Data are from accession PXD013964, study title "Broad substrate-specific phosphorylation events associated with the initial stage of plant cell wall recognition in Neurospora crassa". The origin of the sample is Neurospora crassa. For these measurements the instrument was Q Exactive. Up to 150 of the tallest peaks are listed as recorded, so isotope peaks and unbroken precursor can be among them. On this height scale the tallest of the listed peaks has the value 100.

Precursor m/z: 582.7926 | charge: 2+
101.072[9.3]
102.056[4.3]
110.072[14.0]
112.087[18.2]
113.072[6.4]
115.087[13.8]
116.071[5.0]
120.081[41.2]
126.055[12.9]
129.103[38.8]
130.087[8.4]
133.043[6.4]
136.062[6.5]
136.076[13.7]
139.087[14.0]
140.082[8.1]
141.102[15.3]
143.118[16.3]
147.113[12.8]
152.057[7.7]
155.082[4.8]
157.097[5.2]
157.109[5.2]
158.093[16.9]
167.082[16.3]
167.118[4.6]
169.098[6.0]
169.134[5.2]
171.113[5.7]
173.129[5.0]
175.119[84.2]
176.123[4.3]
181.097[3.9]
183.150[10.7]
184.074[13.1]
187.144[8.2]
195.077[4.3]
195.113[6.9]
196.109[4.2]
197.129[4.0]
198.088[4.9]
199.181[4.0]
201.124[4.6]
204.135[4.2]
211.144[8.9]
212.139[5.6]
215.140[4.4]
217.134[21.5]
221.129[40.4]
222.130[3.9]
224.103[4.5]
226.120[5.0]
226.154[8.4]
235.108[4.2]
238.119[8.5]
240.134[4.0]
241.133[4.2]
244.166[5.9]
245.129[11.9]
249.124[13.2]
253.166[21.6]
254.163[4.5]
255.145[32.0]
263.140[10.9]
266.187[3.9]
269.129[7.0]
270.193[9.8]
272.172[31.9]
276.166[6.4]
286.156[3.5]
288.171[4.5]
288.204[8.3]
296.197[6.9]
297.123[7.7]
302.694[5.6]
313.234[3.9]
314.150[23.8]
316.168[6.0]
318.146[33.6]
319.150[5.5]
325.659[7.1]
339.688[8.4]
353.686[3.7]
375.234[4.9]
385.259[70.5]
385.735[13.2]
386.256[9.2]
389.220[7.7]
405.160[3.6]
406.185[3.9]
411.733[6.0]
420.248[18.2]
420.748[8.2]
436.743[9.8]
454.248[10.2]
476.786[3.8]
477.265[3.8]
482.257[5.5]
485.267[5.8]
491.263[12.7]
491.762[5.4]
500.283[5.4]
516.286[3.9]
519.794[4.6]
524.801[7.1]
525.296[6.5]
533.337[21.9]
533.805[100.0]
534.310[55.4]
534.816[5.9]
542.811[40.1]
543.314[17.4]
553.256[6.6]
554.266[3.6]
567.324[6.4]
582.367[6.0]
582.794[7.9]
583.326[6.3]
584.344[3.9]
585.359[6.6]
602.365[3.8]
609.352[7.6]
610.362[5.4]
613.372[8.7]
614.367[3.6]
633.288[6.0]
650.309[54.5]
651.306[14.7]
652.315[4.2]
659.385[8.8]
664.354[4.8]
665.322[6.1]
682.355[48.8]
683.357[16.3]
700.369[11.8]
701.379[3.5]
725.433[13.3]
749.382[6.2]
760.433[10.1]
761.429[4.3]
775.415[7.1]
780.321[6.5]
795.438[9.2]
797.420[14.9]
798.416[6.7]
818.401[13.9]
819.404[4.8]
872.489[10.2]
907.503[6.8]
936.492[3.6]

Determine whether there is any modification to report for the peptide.
Yes, namely phosphorylation on S4.

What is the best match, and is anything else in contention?
1) LRDS(+79.97)LDLPR (0.99)

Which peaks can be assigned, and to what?
y1+ 175.119
y2+ 272.172
y3+ 385.259
y4+ 500.283
y5+ 613.372
b2+ 270.193
b6+ 780.321
y1-H2O+ 157.109
y1-NH3+ 158.093
y2-H2O+ 254.163
y2-NH3+ 255.145
y7-H3PO4+ 797.420
y8-H3PO4++ 477.265
b2-NH3+ 253.166
b4-H3PO4+ 454.248
b5-H3PO4+ 567.324
b6-H3PO4+ 682.355
b7-H3PO4+ 795.438
precursor-H3PO4++ 533.805
precursor++ 582.794
imm. R-NH3 112.087
y1+ iso1 176.123
y3+ iso1 386.256
precursor-H3PO4++ iso1 534.310
precursor-H3PO4++ iso2 534.816
y5+ iso1 614.367
b6-H3PO4+ iso1 683.357
y7-H3PO4+ iso1 798.416

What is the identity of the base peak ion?
m/z 533.805 is due to precursor-H3PO4++, that is, the whole peptide after loss of phosphoric acid.